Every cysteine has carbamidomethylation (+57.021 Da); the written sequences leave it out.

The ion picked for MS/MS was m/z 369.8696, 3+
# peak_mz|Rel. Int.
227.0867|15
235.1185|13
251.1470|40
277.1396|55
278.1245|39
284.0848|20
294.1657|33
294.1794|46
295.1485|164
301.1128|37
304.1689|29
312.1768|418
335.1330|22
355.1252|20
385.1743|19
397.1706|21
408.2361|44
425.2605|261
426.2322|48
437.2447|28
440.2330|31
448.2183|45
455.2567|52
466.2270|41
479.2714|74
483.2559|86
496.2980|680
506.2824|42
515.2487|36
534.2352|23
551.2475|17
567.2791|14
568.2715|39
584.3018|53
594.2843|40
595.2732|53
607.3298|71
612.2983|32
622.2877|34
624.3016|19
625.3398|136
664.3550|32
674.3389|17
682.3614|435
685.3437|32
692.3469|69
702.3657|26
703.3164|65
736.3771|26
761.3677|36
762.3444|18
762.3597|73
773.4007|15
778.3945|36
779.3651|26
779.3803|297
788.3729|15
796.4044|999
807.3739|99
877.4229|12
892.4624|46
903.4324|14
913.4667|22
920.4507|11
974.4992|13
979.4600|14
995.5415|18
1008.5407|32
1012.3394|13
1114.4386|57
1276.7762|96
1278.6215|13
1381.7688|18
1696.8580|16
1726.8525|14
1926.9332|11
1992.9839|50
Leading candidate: PTINGEAIHR - firm, 99%
Modified residues: none | Calculated mass: 1106.5833 Da | Protein match: DNA mismatch repair protein Msh6 (Msh6, P54276) | Position in protein: 1341-1350 | Taxon: Mus musculus | Stretches of unproven order: P1-N4, H9-R10
Fragment ions: 312.1768 y2 | 425.2605 y3 | 496.2980 y4 | 625.3398 y5 | 682.3614 y6 | 426.2322 b4 | 483.2559 b5 | 612.2983 b6 | 294.1657 y2-H2O | 295.1485 y2-NH3 | 408.2361 y3-NH3 | 479.2714 y4-NH3 | 607.3298 y5-H2O | 304.1689 y5-H2O(2+) | 664.3550 y6-H2O | 892.4624 y8-NH3 | 294.1794 b3-H2O | 466.2270 b5-NH3 | 594.2843 b6-H2O | 595.2732 b6-NH3 | 455.2567 a5 | 584.3018 a6 | 301.1128 NGE internal

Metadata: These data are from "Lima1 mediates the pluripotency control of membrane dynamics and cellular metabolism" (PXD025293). In terms of species, the sample is from Mus musculus. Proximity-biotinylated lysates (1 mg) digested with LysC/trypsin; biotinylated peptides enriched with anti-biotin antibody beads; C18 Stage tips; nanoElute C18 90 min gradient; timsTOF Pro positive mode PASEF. The sample: treatment: proximity-dependent biotinylation of Lima1 interactors; extract: anti-biotin antibody enrichment of biotinylated peptides. The proteins underwent trypsin digestion. The data come from timsTOF Pro. Processing: isotope clusters collapsed and converted to charge 1; other peaks left as measured.